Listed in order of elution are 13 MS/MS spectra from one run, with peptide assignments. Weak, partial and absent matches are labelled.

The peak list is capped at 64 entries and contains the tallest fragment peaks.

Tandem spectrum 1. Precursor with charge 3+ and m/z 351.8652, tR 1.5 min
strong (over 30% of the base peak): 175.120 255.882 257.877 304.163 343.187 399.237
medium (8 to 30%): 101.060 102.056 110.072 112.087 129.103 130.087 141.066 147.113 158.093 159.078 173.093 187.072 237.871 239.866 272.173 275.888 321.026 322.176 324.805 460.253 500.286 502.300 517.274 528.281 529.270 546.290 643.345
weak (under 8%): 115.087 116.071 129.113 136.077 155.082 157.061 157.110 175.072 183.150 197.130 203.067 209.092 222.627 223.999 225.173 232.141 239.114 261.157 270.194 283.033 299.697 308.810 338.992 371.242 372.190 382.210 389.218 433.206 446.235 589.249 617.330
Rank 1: not identified

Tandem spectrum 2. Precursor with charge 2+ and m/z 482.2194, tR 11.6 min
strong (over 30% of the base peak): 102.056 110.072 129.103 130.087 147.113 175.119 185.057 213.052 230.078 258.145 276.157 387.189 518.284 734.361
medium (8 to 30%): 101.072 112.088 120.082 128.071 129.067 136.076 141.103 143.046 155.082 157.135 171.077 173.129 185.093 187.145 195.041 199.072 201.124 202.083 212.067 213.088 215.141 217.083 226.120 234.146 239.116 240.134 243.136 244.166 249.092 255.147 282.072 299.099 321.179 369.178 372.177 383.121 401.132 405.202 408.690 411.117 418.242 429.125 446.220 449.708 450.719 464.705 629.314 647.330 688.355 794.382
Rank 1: DNSELEEK (99%)
Labelled peaks: {"147.113": "y1", "276.157": "y2", "405.202": "y3", "518.284": "y4", "647.330": "y5", "734.361": "y6", "230.078": "b2", "129.103": "y1-H2O", "130.087": "y1-NH3", "258.145": "y2-H2O", "387.189": "y3-H2O", "629.314": "y5-H2O", "212.067": "b2-H2O", "213.052": "b2-NH3", "299.099": "b3-H2O", "429.125": "b4-NH3", "202.083": "a2", "199.072": "int(SE-H2O)", "215.141": "int(EL-CO)", "217.083": "int(SE)", "243.136": "int(EL)", "372.177": "int(ELE)", "102.056": "imm E"}

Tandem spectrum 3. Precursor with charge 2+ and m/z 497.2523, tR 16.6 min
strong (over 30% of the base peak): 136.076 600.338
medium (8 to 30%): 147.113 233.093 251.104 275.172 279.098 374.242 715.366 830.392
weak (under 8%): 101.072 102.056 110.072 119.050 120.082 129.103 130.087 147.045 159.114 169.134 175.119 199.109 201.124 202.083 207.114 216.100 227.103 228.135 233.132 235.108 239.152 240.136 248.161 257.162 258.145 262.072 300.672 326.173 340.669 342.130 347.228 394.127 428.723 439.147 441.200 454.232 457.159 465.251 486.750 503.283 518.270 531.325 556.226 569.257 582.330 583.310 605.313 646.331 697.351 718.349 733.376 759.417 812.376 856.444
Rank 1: M[Oxidation]LQEEVTK (90%)
Labelled peaks: {"147.113": "y1", "248.161": "y2", "347.228": "y3", "605.313": "y5", "733.376": "y6", "129.103": "y1-H2O", "130.087": "y1-NH3", "715.366": "y6-H2O", "454.232": "b4-CH4SO", "233.132": "a2", "465.251": "prec-CH4SO(2+)", "101.072": "imm Q", "102.056": "imm E"}
Likely interfering peptide: YDDPEVQK, 2+, precursor 497.23. Ions: y2 275.172, b2 279.098, y3 374.242, b3 394.127, y4 503.283, y5 600.338, y7 830.392

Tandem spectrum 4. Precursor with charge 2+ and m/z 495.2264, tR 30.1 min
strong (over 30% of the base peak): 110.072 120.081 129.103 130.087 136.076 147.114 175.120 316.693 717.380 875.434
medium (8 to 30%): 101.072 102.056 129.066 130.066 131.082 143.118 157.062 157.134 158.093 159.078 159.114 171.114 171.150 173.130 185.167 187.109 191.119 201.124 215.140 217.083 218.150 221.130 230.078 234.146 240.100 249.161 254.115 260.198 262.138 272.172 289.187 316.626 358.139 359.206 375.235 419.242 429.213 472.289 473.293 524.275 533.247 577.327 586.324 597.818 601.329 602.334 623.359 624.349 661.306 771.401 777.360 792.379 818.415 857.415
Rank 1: DGGVQWGDR (90%)
Labelled peaks: {"175.120": "y1", "533.247": "y4", "661.306": "y5", "230.078": "b3", "158.093": "y1-NH3", "101.072": "imm Q"}

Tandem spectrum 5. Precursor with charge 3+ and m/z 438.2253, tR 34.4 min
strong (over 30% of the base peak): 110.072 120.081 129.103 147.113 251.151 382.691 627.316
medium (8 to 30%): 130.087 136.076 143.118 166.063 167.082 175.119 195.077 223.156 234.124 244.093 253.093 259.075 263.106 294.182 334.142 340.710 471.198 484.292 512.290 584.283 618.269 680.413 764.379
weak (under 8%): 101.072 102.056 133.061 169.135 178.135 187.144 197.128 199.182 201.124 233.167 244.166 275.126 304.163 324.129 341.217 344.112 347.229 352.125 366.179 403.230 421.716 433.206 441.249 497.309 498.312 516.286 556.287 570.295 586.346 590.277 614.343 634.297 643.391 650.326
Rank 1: EM[Oxidation]DQLPVHSIK (90%)
Labelled peaks: {"147.113": "y1", "347.229": "y3", "484.292": "y4", "680.413": "y6", "340.710": "y6(2+)", "129.103": "y1-H2O", "130.087": "y1-NH3", "259.075": "b2-H2O", "102.056": "a1", "101.072": "imm Q", "110.072": "imm H"}

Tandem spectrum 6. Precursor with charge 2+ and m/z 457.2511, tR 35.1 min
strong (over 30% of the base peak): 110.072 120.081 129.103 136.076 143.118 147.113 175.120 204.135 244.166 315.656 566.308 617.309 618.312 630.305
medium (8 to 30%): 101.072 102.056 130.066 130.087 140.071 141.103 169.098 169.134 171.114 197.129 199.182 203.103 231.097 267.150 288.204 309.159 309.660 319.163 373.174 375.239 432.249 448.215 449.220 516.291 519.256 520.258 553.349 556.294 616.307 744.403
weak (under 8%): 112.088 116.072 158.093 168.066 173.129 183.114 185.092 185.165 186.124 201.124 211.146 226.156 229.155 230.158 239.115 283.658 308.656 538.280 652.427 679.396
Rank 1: GILPM[Oxidation]NPR (90%)
Labelled peaks: {"175.120": "y1", "630.305": "y5", "315.656": "y5(2+)", "171.114": "b2", "158.093": "y1-NH3", "566.308": "y5-CH4SO", "283.658": "y5-CH4SO(2+)", "143.118": "a2", "112.088": "imm R-NH3"}

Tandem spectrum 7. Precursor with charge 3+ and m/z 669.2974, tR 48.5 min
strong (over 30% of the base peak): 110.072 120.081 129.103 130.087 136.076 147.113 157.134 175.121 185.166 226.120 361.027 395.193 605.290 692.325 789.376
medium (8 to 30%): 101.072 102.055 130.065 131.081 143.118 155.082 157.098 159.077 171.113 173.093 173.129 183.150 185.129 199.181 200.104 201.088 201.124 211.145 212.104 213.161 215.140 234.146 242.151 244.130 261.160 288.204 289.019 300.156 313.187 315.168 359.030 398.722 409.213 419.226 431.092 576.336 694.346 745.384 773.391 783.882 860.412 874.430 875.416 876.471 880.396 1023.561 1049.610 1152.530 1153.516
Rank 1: unassigned

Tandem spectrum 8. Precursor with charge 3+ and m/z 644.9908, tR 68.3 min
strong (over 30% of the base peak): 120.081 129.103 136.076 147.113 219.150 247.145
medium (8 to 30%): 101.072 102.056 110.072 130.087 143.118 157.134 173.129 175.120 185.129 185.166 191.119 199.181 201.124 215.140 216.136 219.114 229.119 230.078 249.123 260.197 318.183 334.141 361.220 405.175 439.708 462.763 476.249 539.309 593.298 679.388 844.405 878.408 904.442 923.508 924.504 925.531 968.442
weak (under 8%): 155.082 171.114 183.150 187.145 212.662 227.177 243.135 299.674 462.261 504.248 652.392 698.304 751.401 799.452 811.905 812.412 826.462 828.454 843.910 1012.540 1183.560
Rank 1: VFAFDAVSKPGM[Oxidation]DYELK (90%)
Labelled peaks: {"147.113": "y1", "260.197": "y2", "968.442": "y8", "1183.560": "y10", "843.910": "y15(2+)", "247.145": "b2", "318.183": "b3", "129.103": "y1-H2O", "130.087": "y1-NH3", "904.442": "y8-CH4SO", "811.905": "y15-CH4SO(2+)", "219.150": "a2", "334.141": "int(AFD)", "102.056": "imm E", "120.081": "imm F", "136.076": "imm Y", "812.412": "y15-CH4SO(2+)+i", "844.405": "y15(2+)+i"}

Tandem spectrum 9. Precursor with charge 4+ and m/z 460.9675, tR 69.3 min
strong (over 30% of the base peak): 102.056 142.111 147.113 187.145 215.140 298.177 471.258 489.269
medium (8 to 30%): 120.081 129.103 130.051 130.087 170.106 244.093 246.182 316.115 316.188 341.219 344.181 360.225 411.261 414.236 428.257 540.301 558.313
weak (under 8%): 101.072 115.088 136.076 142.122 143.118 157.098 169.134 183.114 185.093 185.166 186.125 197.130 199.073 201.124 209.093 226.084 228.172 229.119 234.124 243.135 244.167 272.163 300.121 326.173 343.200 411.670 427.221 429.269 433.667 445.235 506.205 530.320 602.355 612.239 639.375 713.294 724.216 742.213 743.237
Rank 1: unidentified

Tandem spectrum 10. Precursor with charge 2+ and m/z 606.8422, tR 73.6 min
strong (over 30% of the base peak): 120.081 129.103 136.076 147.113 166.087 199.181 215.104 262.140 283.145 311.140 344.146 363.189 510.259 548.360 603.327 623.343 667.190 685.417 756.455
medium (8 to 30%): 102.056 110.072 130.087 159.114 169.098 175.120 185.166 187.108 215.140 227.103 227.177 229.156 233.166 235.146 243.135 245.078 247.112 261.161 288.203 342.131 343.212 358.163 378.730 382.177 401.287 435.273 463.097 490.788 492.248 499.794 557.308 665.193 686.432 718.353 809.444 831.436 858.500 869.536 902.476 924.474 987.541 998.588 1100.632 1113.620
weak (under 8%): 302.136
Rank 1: VDELAHFLLR (99%)
Labelled peaks: {"175.120": "y1", "288.203": "y2", "401.287": "y3", "548.360": "y4", "685.417": "y5", "343.212": "y5(2+)", "756.455": "y6", "378.730": "y6(2+)", "869.536": "y7", "435.273": "y7(2+)", "998.588": "y8", "499.794": "y8(2+)", "1113.620": "y9", "557.308": "y9(2+)", "215.104": "b2", "344.146": "b3", "490.788": "y8-H2O(2+)", "510.259": "b5-H2O", "187.108": "a2", "358.163": "int(DEL)", "102.056": "imm E", "110.072": "imm H", "120.081": "imm F"}
Likely interfering peptide: FYALDPSFPR, 2+, precursor 606.81. Ions: b2 311.140, b3 382.177, y5 603.327, y6 718.353, y7 831.436, y8 902.476

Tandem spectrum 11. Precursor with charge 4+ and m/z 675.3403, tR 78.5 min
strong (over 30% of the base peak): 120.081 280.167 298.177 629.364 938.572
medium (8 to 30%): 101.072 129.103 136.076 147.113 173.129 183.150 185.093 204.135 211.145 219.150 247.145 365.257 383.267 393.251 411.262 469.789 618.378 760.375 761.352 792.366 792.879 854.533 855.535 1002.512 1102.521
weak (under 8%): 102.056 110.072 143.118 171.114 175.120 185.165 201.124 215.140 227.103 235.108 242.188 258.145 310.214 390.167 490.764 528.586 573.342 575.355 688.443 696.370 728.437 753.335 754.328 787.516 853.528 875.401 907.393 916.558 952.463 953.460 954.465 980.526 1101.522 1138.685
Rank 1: LKPEYLEELPTM[Oxidation]M[Oxidation]QHFSQFLGK (60%); alternatively another sequence or form (40%)
Labelled peaks: {"147.113": "y1", "204.135": "y2", "792.366": "y13(2+)", "528.586": "y13(3+)", "242.188": "b2", "1002.512": "b8", "129.103": "y1-H2O", "760.375": "y13-CH4SO(2+)", "101.072": "imm Q", "102.056": "imm E", "110.072": "imm H", "120.081": "imm F", "136.076": "imm Y"}

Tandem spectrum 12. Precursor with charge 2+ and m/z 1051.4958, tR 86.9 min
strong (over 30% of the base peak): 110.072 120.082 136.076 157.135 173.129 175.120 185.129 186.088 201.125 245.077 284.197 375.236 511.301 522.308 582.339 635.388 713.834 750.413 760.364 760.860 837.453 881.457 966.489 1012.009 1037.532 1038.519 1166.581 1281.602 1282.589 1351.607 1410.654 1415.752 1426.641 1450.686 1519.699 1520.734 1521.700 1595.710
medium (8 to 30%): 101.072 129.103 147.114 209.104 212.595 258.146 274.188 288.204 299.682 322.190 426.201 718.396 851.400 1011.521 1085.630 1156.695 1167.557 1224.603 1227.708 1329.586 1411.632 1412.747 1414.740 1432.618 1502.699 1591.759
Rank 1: unknown

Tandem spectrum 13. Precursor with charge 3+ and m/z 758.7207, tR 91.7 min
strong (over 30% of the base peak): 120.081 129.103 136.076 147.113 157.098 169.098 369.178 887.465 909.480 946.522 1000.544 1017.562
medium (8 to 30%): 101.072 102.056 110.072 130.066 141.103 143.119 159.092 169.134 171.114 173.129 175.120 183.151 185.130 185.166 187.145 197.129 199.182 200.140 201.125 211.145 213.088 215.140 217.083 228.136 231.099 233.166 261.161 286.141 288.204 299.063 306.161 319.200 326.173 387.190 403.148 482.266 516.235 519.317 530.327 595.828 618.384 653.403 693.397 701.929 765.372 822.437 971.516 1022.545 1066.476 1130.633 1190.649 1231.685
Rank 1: YTLTM[Oxidation]EDLTPALSEYGINVK (90%)
Labelled peaks: {"147.113": "y1", "530.327": "y5", "693.397": "y6", "822.437": "y7", "909.480": "y8", "1022.545": "y9", "1190.649": "y11", "595.828": "y11(2+)", "129.103": "y1-H2O", "1066.476": "b9-H2O", "102.056": "imm E", "136.076": "imm Y"}
Likely interfering peptide: GVETIANDVVSLATK, 2+, precursor 758.92. Ions: b2 157.098, b3 286.141, y3 319.200, b4 387.190, y5 519.317, y6 618.384, y9 946.522, y10 1017.562

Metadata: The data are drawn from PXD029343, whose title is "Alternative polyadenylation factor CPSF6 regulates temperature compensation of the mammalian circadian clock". Material from Homo sapiens was analysed. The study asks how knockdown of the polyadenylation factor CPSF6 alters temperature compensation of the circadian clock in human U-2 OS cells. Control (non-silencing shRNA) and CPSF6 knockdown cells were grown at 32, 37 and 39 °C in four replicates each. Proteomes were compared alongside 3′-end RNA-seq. Sample conditions: strain: U-2 OS; material: cells. Proteins were cut into peptides with trypsin. Spectra were recorded on Q Exactive HF using HCD fragmentation.